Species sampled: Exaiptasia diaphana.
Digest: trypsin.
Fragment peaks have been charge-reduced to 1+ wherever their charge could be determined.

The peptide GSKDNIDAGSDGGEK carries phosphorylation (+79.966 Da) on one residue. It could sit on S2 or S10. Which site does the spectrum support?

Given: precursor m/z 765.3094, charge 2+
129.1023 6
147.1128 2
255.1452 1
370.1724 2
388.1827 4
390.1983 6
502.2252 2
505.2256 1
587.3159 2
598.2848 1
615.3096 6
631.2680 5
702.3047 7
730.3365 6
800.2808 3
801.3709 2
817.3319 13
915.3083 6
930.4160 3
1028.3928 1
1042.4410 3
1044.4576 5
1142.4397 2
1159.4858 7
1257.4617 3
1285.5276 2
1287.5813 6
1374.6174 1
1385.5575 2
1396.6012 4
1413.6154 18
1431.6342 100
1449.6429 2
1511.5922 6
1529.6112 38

S10 is the site: GSKDNIDAGS[Phospho]DGGEK. Evidence: b6 at 615.3096, b7 at 730.3365 and y9 at 915.3083. Fits S10. Does not fit S2.

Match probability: 99%
Assignments: 129.1023 = y1-H2O | 147.1128 = y1 | 255.1452 = b3-H2O | 370.1724 = b4-H2O | 388.1827 = b4 | 390.1983 = y4 | 502.2252 = b5 | 505.2256 = y5 | 587.3159 = a6 | 598.2848 = b6-NH3 | 615.3096 = b6 | 631.2680 = y7-H3PO4 | 702.3047 = y8-H3PO4 | 730.3365 = b7 | 800.2808 = y8 | 801.3709 = b8 | 817.3319 = y9-H3PO4 | 915.3083 = y9 | 930.4160 = y10-H3PO4 | 1028.3928 = y10 | 1042.4410 = b11-H3PO4 | 1044.4576 = y11-H3PO4 | 1142.4397 = y11 | 1159.4858 = y12-H3PO4 | 1257.4617 = y12 | 1285.5276 = b14-H3PO4 | 1287.5813 = y13-H3PO4 | 1374.6174 = y14-H3PO4 | 1385.5575 = y13 | 1529.6112 = parent